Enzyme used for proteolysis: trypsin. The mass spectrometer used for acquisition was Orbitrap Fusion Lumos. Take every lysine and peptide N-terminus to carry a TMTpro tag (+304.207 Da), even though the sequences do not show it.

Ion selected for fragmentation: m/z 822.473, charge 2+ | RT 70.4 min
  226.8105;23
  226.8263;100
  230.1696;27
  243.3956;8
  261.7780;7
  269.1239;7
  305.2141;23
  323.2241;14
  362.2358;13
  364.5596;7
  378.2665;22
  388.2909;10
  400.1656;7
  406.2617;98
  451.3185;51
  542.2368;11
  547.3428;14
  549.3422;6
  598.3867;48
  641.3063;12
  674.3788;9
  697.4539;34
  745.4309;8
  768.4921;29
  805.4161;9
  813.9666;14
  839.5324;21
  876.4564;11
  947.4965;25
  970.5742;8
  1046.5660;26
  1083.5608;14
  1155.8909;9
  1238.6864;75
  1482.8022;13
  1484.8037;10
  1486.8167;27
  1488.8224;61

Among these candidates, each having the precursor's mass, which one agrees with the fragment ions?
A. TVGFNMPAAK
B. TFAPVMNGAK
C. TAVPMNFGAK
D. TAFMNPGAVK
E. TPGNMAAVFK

E - TPGNMAAVFK. Ion matches (b and y): 3 for A, 3 for B, 3 for C, 3 for D and 13 for E.

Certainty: 99%
What each peak is: 406.26 b1+, 1238.69 y9+, 451.32 y1+, 598.39 y2+, 697.45 y3+, 768.49 y4+, 1046.57 b8+, 947.50 b7+, 305.21 intact tag, 378.27 a1+, 839.53 y5+, 813.97 precursor-NH3++, 542.24 int(PGNMAA), 876.46 b6+, 674.38 b4+, 805.42 b5+, 970.57 y6+, 269.12 int(PGN), 400.17 int(PGNM)